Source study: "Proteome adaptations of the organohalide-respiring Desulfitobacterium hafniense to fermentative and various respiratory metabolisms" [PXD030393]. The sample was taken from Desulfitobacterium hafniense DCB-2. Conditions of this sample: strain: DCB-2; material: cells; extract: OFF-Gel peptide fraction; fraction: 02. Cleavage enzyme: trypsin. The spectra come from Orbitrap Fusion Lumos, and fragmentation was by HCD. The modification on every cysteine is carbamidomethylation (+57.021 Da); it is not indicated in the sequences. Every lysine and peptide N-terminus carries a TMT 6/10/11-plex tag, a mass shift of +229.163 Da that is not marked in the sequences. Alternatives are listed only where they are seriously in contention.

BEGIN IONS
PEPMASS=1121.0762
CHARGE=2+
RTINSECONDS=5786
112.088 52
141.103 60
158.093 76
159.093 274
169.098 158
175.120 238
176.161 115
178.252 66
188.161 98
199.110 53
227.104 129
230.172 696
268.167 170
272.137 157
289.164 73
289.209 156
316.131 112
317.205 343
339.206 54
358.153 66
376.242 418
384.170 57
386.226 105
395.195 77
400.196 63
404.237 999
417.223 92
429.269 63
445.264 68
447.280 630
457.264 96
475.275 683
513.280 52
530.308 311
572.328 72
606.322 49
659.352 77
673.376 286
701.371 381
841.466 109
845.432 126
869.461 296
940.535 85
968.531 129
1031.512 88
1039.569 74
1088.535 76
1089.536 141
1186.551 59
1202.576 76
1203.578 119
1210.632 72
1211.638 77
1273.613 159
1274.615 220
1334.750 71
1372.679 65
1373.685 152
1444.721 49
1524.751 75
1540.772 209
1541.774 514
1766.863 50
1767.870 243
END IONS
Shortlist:
1) SSAPEPAVANGWWELQNR (confidence 99%)
Modifications: only the fixed ones | Formula: C97[13C]4H150N27[15N]O30 | Protein: Nitrilase/cyanide hydratase and apolipoprotein N-acyltransferase (Dhaf_0304, B8G0V2) | Location: 202-219 | Order not fixed by the main ion series: P6-A7
Annotation:
112.09: Imm-R-NH3
141.10: internal AP-CO
158.09: y_1-NH3
159.09: Imm-W
169.10: internal AP
175.12: y_1
199.11: internal PE-CO
227.10: internal PE
230.17: cleaved tag
268.17: internal PAV
272.14: y_2-NH3
289.16: y_2
289.21: a_1
316.13: internal WE
317.21: b_1
339.21: internal PAVA
358.15: internal NGW
376.24: a_2
386.23: b_2-H2O
395.20: internal APEP
400.20: y_3-NH3
404.24: b_2
417.22: y_3
447.28: a_3
457.26: b_3-H2O
475.28: b_3
513.28: y_4-NH3
530.31: y_4
572.33: b_4
659.35: y_5
673.38: a_5
701.37: b_5
841.47: a_7
845.43: y_6
869.46: b_7
940.54: a_8
968.53: b_8
1031.51: y_7
1039.57: b_9
1088.54: y_8
1202.58: y_9
1210.63: b_11
1211.64: b_11 M+1
1273.61: y_10
1274.62: y_10 M+1
1372.68: y_11
1540.77: y_13
1766.86: y_15